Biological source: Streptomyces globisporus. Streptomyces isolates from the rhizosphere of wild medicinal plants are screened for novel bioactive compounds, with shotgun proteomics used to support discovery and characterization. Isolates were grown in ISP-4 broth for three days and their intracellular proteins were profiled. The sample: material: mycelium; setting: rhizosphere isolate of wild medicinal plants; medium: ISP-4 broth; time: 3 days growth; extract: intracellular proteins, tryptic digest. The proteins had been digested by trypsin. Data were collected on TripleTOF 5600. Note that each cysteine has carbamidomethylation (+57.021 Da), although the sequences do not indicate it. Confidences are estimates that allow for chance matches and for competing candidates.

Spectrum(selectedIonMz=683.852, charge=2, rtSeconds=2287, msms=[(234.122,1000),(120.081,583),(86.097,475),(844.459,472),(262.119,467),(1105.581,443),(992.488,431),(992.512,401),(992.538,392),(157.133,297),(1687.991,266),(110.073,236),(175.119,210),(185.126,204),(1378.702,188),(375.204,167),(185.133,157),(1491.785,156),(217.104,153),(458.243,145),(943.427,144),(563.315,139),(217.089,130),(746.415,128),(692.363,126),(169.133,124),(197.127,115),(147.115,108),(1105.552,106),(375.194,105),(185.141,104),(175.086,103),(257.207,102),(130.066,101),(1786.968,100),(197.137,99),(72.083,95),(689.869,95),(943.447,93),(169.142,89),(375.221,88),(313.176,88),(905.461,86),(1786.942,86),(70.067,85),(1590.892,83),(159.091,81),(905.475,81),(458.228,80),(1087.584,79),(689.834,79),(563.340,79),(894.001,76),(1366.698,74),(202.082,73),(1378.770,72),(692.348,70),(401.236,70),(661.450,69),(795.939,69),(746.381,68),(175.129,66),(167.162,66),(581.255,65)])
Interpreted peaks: 147.12 [y_1+ +K]; 563.32 [y_5+]; 692.36 [y_6+ +E]; 905.48 [y_8+ +NV]; 992.51 [y_9+ +S]; 1105.58 [y_10+ +I]; 262.12 [b_2+ +NF]; 375.20 [b_3+ +I]; 1087.58 [y_10-H2O+]; 234.12 [a_2+]; 1366.70 [prec+]; 72.08 [imm(V)]; 86.10 [imm(L/I)]; 120.08 [imm(F)]
Possible sequences:
* NFISNVEMTLAK	almost certain, 99%
Explained intensity: 39%; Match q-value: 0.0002; Source protein: Phosphoenolpyruvate carboxylase (ppc, A0A927BHP2); Taxon: Streptomyces globisporus; Measured neutral mass: 1365.689 Da; Order not fixed by the main ion series: N1-F2, N5-V6, M8-A11